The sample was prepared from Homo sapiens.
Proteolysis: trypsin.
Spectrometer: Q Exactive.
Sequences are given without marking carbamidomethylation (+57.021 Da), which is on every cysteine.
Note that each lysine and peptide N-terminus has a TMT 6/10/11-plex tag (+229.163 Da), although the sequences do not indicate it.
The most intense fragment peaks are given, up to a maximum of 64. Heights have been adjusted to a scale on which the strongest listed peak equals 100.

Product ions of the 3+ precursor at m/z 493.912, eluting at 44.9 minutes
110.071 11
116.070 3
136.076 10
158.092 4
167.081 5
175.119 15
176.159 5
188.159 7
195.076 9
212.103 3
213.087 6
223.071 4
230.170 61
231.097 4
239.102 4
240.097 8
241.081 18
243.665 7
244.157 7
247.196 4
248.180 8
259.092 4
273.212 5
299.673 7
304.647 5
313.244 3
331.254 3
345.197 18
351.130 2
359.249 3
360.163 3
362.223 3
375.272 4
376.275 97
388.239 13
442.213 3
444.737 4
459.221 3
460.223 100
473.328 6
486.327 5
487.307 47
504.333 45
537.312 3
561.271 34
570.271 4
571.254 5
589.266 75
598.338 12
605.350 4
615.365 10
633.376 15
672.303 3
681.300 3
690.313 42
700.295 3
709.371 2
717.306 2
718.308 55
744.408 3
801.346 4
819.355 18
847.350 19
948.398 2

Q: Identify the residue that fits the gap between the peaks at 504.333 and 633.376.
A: A residue mass of 129.043, that of glutamate (E), matches the observed gap of 129.043.

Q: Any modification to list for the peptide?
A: No reportable modification.

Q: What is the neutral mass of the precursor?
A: With 1.00728 as the proton mass, (m/z − 1.00728) × 3 = 1478.714 Da.

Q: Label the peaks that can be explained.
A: cleaved tag (230.17), int. EE-CO (231.10), int. EE-H2O (241.08), y(2)-NH3²⁺ (244.16), int. EE (259.09), b(1) (345.20), y(1)-NH3 (359.25), y(1) (376.28), b(2)-H2O (442.21), b(2) (460.22), y(2)-NH3 (487.31), y(2) (504.33), a(3) (561.27), b(3)-H2O (571.25), b(3) (589.27), y(3)-H2O (615.37), y(3) (633.38), a(4) (690.31), b(4)-H2O (700.30), b(4) (718.31), y(4)-H2O (744.41), a(5) (819.36), b(5) (847.35)

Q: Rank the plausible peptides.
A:
1) DDEEEEQK (prob. 99%)